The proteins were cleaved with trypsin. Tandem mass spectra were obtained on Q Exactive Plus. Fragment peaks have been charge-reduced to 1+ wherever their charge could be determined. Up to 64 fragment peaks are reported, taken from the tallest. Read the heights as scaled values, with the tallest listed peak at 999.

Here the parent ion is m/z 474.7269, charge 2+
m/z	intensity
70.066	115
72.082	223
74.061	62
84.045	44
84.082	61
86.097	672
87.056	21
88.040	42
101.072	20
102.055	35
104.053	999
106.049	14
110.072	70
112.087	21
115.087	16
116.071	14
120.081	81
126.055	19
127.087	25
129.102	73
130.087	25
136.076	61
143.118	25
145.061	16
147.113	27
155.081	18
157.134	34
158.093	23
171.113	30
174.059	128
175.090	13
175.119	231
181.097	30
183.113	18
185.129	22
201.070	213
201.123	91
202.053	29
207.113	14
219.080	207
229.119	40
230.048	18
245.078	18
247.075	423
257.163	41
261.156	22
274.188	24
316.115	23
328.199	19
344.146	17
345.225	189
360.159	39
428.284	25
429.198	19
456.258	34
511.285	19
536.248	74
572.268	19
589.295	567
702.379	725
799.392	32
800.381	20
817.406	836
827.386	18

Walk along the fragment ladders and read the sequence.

A precursor at m/z 474.7269 with charge 2+ means a neutral mass of 947.439 Da.

y ladder (C-terminus first), start = water + proton (19.018):
y1 175.119: +156.101 = R
y2 274.188: +99.069 = V
y3 345.225: +71.037 = A
y5 589.295: +244.070 = possibly D + E, or M(+15.99) + P
y6 702.379: +113.084 = L/I
y7 817.406: +115.027 = D
MH+ - last y ion: 131.04 = M

b ions, from the N-terminus, starting at a proton (1.007):
b2 247.075: +246.068 = possibly D + M
b3 360.159: +113.084 = L/I

Together the steps give MDL[244.070 Da]AVR, with each open stretch written as its mass. Mass does not tell L from I, so L stands for either.

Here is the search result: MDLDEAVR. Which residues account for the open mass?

244.070: DE, 244.070 by calculation
Its calculated mass is 947.438 Da, and the precursor gives 947.439.

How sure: very strong, 99%
Interpreted peaks: 72.08 (Imm-V); 84.05 (Imm-E-18); 86.10 (Imm-L/I); 88.04 (Imm-D); 102.06 (Imm-E); 104.05 (Imm-M); 112.09 (Imm-R-17); 143.12 (int AV-28); 158.09 (y1-17); 171.11 (int AV); 175.12 (y1); 201.12 (int DL-28); 219.08 (a2); 229.12 (int DL); 245.08 (int DE); 247.08 (b2); 257.16 (y2-17); 274.19 (y2); 316.12 (int DEA); 328.20 (y3-17); 344.15 (int DLD); 345.23 (y3); 360.16 (b3); 429.20 (int LDEA); 456.26 (y4-18); 572.27 (y5-17); 589.30 (y5); 702.38 (y6); 799.39 (y7-18); 800.38 (y7-17); 817.41 (y7)